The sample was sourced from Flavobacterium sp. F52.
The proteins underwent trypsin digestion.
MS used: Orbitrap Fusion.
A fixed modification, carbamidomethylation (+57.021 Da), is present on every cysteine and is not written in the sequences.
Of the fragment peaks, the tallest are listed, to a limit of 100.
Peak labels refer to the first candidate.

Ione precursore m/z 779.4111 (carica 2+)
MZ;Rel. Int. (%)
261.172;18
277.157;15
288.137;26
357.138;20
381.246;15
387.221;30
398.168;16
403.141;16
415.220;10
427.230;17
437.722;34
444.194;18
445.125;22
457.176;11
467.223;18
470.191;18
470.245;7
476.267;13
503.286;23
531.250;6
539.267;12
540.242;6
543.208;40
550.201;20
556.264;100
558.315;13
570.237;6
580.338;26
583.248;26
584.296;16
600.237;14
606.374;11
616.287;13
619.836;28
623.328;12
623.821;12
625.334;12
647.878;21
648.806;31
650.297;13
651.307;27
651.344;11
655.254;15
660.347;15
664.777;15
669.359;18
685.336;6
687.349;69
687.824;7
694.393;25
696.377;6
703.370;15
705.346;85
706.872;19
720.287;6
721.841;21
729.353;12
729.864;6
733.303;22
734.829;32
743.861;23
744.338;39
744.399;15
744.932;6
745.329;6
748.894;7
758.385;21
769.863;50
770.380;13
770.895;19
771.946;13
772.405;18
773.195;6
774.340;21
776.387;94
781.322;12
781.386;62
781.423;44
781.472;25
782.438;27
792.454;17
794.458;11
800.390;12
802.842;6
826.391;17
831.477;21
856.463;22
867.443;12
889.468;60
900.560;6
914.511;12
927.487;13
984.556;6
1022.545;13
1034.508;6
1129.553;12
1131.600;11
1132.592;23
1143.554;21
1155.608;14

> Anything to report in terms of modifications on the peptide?
The answer is no.

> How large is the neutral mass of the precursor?
In daltons, 1556.808, from (m/z − 1.00728) × 2.

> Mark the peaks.
427.230 b4+, 503.286 y4+, 556.264 b5+, 623.328 y11++, 651.344 b6-H2O+, 669.359 b6+, 687.349 y12++, 705.346 y6+, 758.385 y7-H2O+, 770.895 precursor-NH3++, 776.387 y7+, 782.438 b7+, 889.468 y8+, 984.556 y9-H2O+, 1131.600 y10+

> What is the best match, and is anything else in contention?
ALQNELLASDEARK, 0.99

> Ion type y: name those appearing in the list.
y4, y6, y7, y8, y10, y11 and y12.